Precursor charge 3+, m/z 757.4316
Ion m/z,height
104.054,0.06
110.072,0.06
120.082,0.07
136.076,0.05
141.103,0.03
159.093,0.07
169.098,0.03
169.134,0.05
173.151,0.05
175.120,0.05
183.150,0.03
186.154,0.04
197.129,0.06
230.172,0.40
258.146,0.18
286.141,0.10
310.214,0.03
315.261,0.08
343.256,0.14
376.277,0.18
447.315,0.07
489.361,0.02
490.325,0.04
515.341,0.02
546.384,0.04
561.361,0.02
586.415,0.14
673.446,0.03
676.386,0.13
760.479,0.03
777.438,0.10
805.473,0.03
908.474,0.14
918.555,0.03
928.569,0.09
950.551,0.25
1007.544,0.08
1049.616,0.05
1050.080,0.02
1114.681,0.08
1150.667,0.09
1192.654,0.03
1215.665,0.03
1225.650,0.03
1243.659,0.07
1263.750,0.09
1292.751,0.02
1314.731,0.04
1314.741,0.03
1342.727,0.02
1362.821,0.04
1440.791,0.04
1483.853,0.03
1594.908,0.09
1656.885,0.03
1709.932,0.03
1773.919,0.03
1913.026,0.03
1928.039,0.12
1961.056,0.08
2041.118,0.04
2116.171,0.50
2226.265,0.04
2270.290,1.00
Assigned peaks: none
Shortlist: none found

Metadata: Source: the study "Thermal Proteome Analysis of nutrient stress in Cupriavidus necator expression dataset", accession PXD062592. Source species: Cupriavidus necator H16. enzyme=trypsin. Acquisition instrument: Q Exactive. Charge deconvolution was applied to those fragments whose charge was readable.